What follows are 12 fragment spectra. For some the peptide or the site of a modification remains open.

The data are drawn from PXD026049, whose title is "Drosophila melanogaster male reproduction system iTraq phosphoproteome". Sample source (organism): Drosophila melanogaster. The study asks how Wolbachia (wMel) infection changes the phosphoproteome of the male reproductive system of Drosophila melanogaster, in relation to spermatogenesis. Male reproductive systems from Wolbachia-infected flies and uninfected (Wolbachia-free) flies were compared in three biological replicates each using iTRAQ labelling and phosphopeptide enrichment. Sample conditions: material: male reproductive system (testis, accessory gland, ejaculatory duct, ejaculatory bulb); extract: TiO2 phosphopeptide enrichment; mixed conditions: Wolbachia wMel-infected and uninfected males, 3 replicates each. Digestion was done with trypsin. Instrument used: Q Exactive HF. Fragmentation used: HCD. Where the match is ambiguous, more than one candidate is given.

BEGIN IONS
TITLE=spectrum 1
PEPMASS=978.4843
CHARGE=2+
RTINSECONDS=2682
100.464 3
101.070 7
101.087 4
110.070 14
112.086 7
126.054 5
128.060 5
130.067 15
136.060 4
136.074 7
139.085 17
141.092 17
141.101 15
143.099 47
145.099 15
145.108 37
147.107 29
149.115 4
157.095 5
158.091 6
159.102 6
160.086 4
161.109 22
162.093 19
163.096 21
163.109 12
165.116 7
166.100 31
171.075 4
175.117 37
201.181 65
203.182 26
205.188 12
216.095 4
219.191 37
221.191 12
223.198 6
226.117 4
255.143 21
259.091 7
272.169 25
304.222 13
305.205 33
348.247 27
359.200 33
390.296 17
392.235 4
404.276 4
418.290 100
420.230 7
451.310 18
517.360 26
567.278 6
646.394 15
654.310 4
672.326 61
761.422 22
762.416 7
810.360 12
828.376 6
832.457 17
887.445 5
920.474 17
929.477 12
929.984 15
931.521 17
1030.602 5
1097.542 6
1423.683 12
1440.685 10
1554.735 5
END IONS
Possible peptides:
- (itraq8)-IVEDAVVSS(ph)PSESPR (good)
- (itraq8)-IVEDAVVS(ph)SPSESPR (speculative)
The doubt is over which residue is modified.
Fragment matches, taking the likeliest candidate: 418.290 (b1); 672.326 (y6); 175.117 (y1); 359.200 (y3); 517.360 (b2); 272.169 (y2); 761.422 (b4); 255.143 (y2-NH3); 931.521 (b6); 390.296 (a1); 832.457 (b5); 929.984 (p-H3PO4++ 13C); 646.394 (b3); 929.477 (p-H3PO4++); 1440.685 (y14-H3PO4); 112.086 (immonium R-NH3); 828.376 (y8-H3PO4); 1097.542 (y11-H3PO4); 158.091 (y1-NH3); 1030.602 (b7); 654.310 (y6-H2O)

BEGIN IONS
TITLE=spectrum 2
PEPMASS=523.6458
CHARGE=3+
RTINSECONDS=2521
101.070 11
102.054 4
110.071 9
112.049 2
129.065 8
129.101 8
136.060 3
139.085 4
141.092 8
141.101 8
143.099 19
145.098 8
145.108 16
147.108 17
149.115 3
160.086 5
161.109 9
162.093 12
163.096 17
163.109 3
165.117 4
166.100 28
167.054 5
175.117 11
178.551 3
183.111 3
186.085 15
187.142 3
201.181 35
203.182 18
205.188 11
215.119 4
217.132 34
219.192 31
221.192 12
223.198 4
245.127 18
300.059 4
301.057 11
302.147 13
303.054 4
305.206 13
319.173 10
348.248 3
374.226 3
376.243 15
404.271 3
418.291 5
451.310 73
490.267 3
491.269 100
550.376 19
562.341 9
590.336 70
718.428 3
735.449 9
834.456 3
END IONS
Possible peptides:
- (itraq8)-ADVPFGQVK(itraq8) (firm)
Fragment matches: 491.269 (b2); 451.310 (y1); 590.336 (b3); 550.376 (y2); 376.243 (b1); 302.147 (internal PFG); 305.206 (whole tag); 101.070 (immonium Q); 562.341 (a3); 735.449 (y4); 718.428 (y4-NH3); 348.248 (a1); 834.456 (b5)

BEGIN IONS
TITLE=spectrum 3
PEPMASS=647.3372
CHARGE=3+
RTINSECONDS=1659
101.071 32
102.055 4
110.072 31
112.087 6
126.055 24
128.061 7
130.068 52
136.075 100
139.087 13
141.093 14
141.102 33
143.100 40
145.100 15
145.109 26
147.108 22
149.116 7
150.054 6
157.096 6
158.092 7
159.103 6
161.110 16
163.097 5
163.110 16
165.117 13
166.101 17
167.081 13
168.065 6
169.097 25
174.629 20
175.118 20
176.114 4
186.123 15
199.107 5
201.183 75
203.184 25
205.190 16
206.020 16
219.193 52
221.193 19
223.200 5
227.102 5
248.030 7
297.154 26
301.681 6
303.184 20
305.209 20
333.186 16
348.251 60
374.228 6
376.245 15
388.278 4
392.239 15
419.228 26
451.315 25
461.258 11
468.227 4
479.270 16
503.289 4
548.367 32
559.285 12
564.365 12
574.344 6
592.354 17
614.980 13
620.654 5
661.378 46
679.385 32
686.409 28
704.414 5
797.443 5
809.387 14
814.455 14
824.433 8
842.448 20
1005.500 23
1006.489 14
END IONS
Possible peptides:
- (itraq8)-SSISYPAQSS(ph)PK(itraq8) (fair)
- (itraq8)-SSISYPAQS(ph)SPK(itraq8) (speculative)
The doubt is over which residue is modified.
Fragment matches, taking the likeliest candidate: 136.075 (immonium Y); 661.378 (b4-H2O); 679.385 (b4); 101.071 (immonium Q); 548.367 (y2); 297.154 (internal PAQ); 451.315 (y1); 842.448 (b5); 305.209 (whole tag); 592.354 (b3); 479.270 (b2); 392.239 (b1); 814.455 (a5); 564.365 (a3); 461.258 (b2-H2O); 824.433 (b5-H2O); 574.344 (b3-H2O); 704.414 (y4-H3PO4)

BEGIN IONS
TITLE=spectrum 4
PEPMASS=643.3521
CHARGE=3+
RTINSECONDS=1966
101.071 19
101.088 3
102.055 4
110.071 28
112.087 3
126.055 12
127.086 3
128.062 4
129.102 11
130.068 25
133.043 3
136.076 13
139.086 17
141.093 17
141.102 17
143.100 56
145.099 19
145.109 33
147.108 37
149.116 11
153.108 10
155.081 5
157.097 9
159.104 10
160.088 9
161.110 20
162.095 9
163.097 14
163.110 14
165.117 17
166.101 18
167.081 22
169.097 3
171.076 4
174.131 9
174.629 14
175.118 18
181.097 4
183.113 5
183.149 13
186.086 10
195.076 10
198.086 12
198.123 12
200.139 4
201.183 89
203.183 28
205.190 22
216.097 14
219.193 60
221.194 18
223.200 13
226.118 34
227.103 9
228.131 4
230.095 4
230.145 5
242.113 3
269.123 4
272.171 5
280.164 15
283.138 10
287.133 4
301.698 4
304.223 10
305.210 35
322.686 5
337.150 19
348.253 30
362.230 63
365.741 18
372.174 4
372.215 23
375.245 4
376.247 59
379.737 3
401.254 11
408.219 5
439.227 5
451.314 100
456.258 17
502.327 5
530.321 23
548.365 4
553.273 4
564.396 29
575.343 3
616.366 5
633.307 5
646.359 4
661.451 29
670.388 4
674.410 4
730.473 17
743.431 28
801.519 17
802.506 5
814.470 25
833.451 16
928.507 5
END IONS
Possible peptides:
- (itraq8)-GPANVANTAS(ph)PLK(itraq8) (firm)
Fragment matches: 451.314 (y1); 362.230 (b1); 305.210 (whole tag); 564.396 (y2); 661.451 (y3); 743.431 (b5); 814.470 (b6); 530.321 (b3); 365.741 (y4-H3PO4++); 801.519 (y5-H3PO4); 730.473 (y4-H3PO4); 401.254 (y5-H3PO4++); 283.138 (internal PAN); 928.507 (b7); 502.327 (a3); 269.123 (internal ANT-H2O); 287.133 (internal ANT)

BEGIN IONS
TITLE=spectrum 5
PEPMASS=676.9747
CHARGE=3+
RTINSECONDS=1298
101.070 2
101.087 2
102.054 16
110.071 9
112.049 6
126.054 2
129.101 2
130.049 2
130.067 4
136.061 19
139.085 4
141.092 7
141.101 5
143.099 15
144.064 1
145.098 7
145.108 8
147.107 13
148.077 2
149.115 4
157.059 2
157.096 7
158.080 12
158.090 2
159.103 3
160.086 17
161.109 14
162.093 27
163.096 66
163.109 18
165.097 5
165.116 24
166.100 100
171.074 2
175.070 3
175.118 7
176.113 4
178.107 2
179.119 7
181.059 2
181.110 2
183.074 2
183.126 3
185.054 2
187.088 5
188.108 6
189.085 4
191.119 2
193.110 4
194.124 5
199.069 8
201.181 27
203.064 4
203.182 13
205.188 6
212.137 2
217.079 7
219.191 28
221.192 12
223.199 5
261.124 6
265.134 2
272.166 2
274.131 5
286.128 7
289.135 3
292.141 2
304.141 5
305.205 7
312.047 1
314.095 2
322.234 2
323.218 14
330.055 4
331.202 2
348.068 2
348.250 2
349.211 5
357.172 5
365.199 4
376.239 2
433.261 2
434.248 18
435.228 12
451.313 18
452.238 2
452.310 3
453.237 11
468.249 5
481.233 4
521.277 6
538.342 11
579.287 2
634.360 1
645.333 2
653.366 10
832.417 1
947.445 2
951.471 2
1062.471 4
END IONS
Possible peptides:
- (itraq8)-ESLS(ph)EDDSEDSK(itraq8) (fair)
- (itraq8)-ESLSEDDS(ph)EDSK(itraq8) (speculative)
The doubt is over which residue is modified.
Fragment matches, taking the likeliest candidate: 434.248 (b1); 451.313 (y1); 102.054 (immonium E); 435.228 (y5++); 538.342 (y2); 653.366 (y3); 521.277 (b2); 1062.471 (b7-H3PO4); 947.445 (b6-H3PO4); 634.360 (b3); 832.417 (b5-H3PO4)

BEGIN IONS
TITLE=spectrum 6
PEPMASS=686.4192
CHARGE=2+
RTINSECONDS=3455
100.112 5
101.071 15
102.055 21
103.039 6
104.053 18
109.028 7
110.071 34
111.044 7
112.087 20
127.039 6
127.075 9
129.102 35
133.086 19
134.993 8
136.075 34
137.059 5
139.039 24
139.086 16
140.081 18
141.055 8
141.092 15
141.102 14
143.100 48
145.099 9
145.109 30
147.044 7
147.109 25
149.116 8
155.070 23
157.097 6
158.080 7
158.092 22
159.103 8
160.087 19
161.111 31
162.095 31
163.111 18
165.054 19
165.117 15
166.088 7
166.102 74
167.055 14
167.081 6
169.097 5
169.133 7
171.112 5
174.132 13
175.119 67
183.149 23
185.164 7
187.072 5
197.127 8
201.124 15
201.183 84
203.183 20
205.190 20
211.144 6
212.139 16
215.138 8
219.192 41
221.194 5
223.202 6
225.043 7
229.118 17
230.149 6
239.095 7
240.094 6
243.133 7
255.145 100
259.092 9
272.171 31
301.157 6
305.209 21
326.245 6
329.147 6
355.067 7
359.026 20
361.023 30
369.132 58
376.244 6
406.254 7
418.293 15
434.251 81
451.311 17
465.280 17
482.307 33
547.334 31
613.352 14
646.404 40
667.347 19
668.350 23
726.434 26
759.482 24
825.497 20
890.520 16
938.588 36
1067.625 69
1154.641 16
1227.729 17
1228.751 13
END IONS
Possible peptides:
- (itraq8)-ELVLMPLPR (firm)
Fragment matches: 255.145 (y2-NH3); 434.251 (b1); 175.119 (y1); 646.404 (b3); 938.588 (y8); 482.307 (y4); 547.334 (b2); 272.171 (y2); 726.434 (y6); 759.482 (b4); 158.092 (y1-NH3); 102.055 (immonium E); 305.209 (whole tag); 112.087 (immonium R-NH3); 825.497 (y7); 104.053 (immonium M); 465.280 (y4-NH3); 890.520 (b5); 613.352 (y5); 406.254 (a1); 326.245 (internal LVL)

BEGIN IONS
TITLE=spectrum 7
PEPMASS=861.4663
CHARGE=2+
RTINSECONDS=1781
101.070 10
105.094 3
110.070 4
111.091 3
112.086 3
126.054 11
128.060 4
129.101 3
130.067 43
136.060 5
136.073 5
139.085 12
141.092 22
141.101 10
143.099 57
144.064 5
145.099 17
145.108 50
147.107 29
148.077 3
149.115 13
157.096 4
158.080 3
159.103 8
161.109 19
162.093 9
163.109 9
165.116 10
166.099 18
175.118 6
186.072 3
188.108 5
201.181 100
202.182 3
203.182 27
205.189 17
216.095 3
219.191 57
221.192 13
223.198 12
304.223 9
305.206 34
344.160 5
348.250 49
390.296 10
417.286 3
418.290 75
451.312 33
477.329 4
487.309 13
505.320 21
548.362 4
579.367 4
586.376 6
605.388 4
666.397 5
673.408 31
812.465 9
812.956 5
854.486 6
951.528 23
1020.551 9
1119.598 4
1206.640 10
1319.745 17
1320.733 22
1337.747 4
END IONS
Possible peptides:
- (itraq8)-LSVS(ph)PTSSQK(itraq8) (firm)
Fragment matches: 418.290 (b1); 305.206 (whole tag); 451.312 (y1); 673.408 (b4-H3PO4); 951.528 (y6); 505.320 (b2); 487.309 (b2-H2O); 1206.640 (y9-H3PO4); 390.296 (a1); 101.070 (immonium Q); 1020.551 (y7-H3PO4); 812.465 (p-H3PO4++); 586.376 (b3-H2O); 854.486 (y5); 666.397 (y3); 477.329 (a2); 1119.598 (y8-H3PO4); 579.367 (y2)

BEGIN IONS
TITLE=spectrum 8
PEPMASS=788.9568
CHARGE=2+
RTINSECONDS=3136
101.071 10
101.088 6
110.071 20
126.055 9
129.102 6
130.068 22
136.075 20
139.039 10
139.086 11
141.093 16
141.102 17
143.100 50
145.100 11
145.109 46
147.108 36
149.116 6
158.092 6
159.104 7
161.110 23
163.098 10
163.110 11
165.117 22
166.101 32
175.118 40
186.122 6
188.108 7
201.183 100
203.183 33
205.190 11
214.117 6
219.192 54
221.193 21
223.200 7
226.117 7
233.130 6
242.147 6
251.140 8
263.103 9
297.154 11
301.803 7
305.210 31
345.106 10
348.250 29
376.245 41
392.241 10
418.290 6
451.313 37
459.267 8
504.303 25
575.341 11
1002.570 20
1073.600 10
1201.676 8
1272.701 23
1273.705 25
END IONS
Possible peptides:
- (itraq8)-AQAPAQLGLTFR (good)
- (itraq8)-AQM(ox)YK(itraq8)RR (speculative)
The fragments do not clearly separate these candidates.
Fragment matches, taking the likeliest candidate: 376.245 (b1); 175.118 (y1); 305.210 (whole tag); 348.250 (a1); 504.303 (b2); 1002.570 (y9); 575.341 (b3); 101.071 (immonium Q); 1073.600 (y10); 1201.676 (y11); 158.092 (y1-NH3)

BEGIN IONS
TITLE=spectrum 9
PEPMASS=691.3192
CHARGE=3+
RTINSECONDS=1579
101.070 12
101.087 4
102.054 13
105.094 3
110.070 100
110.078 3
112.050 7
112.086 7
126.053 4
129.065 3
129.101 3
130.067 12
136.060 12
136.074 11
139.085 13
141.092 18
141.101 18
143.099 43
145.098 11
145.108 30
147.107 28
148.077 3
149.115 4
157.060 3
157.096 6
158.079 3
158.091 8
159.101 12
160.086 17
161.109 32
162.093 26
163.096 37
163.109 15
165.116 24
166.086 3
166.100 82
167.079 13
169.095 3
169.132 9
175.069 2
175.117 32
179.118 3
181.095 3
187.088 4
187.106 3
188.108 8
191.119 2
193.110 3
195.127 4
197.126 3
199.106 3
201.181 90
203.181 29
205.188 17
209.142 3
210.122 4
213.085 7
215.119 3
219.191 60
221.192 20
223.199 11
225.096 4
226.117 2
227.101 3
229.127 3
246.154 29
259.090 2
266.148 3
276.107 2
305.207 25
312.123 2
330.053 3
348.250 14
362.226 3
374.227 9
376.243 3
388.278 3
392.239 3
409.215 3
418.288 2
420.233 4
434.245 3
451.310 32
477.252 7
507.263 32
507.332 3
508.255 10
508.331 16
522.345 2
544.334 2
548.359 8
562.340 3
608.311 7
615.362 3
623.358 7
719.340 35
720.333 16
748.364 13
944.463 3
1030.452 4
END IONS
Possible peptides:
- (itraq8)-SDTAS(ph)PVSSHPDFNAR (good)
Fragment matches: 110.070 (immonium H); 719.340 (y6); 175.117 (y1); 507.263 (b2); 246.154 (y2); 305.207 (whole tag); 748.364 (b5-H3PO4); 158.091 (y1-NH3); 112.086 (immonium R-NH3); 608.311 (b3); 1030.452 (y9); 392.239 (b1); 229.127 (y2-NH3)

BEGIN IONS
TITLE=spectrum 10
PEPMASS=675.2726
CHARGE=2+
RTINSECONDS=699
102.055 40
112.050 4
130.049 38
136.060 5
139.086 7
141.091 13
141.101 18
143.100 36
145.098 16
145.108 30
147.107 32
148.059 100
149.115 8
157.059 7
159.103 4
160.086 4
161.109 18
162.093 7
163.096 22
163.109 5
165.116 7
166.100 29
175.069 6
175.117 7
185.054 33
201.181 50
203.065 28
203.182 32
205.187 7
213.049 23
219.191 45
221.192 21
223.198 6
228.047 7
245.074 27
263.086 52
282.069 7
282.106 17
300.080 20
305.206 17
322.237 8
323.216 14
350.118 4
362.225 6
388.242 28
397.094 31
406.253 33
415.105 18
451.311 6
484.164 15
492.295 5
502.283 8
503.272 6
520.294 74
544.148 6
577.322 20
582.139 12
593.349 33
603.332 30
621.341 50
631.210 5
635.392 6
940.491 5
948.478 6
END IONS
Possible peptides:
- (itraq8)-TNTPS(ph)DSDE (fair)
- (itraq8)-TNTPSDS(ph)DE (speculative)
The doubt is over which residue is modified.
Fragment matches, taking the likeliest candidate: 148.059 (y1); 520.294 (b2); 263.086 (y2); 621.341 (b3); 102.055 (immonium E); 130.049 (y1-H2O); 406.253 (b1); 593.349 (a3); 603.332 (b3-H2O); 245.074 (y2-H2O); 582.139 (internal PS(ph)DSD); 502.283 (b2-H2O); 503.272 (b2-NH3); 492.295 (a2); 631.210 (y6-H3PO4); 350.118 (y3)

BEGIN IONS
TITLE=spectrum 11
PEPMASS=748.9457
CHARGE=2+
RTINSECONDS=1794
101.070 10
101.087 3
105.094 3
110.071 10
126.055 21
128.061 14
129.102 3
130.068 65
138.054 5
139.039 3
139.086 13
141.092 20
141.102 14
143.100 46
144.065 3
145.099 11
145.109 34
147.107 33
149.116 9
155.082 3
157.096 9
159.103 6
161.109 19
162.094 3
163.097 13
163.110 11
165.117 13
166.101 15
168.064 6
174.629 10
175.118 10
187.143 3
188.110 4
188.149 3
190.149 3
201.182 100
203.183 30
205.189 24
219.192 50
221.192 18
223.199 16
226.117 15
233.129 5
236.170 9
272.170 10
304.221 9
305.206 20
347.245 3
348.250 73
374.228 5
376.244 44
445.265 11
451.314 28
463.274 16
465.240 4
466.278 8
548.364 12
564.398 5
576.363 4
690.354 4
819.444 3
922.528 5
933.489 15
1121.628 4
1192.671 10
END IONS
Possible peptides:
- (itraq8)-ASIGDANIK(itraq8) (firm)
Fragment matches: 348.250 (a1); 376.244 (b1); 451.314 (y1); 463.274 (b2); 933.489 (b7); 548.364 (a3); 445.265 (b2-H2O); 564.398 (y2); 1121.628 (y8); 576.363 (b3); 819.444 (b6)

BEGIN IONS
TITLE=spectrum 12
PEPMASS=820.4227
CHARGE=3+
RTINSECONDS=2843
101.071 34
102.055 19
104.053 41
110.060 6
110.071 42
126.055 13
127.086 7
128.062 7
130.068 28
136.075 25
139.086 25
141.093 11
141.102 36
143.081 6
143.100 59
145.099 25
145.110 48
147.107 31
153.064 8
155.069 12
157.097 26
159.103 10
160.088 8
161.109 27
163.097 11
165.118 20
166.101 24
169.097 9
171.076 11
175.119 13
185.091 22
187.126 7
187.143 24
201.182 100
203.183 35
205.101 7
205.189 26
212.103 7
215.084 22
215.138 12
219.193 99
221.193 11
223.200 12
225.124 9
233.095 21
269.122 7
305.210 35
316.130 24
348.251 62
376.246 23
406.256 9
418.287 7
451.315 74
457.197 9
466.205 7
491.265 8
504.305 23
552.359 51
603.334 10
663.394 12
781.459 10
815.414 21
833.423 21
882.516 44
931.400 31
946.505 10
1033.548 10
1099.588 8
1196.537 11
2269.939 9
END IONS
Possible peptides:
- (itraq8)-TS(ph)QTELSTMTITTQTK(itraq8) (fair)
- (itraq8)-TSQT(ph)ELSTMTITTQTK(itraq8) (speculative)
The doubt is over which residue is modified.
Fragment matches, taking the likeliest candidate: 451.315 (y1); 552.359 (y2); 882.516 (y5); 104.053 (immonium M); 305.210 (whole tag); 101.071 (immonium Q); 931.400 (b5); 833.423 (b5-H3PO4); 102.055 (immonium E); 663.394 (y3-NH3); 603.334 (b3-H3PO4); 781.459 (y4); 1033.548 (b7-H3PO4); 946.505 (b6-H3PO4); 406.256 (b1)